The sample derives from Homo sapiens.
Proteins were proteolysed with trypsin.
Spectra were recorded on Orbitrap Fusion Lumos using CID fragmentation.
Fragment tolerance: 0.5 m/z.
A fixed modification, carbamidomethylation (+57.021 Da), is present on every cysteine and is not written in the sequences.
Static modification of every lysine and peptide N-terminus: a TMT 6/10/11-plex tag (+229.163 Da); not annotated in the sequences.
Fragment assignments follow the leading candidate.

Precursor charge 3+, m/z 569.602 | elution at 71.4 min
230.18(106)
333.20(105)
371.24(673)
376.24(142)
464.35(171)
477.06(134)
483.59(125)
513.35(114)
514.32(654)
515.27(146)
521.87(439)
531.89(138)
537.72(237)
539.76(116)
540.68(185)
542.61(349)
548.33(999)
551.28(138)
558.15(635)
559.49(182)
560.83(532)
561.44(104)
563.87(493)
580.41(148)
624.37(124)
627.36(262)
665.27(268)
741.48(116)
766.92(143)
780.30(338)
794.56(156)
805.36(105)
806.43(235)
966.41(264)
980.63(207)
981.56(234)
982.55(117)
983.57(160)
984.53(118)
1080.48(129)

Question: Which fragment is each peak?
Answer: 371.24 -> b4²⁺, 514.32 -> b2, 563.87 -> parent-H2O³⁺, 521.87 -> b6²⁺, 780.30 -> y6, 665.27 -> y5, 966.41 -> y7, 627.36 -> b3, 540.68 -> y8²⁺, 464.35 -> b5²⁺, 515.27 -> b2+i, 766.92 -> b10²⁺, 531.89 -> y8-H2O²⁺, 551.28 -> y4, 1080.48 -> y8, 483.59 -> y7²⁺, 741.48 -> b4, 333.20 -> y5²⁺

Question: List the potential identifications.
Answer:
* FHINWDNNM[+15.9949]DR (near certain)

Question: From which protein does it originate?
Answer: Histone chaperone ASF1B (ASF1B, Q9NVP2), residues 149 to 159.

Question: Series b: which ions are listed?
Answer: b2, b3, b4, b5, b6 and b10.

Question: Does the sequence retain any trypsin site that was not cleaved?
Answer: None were missed.

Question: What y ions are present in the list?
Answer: y4, y5, y6, y7 and y8.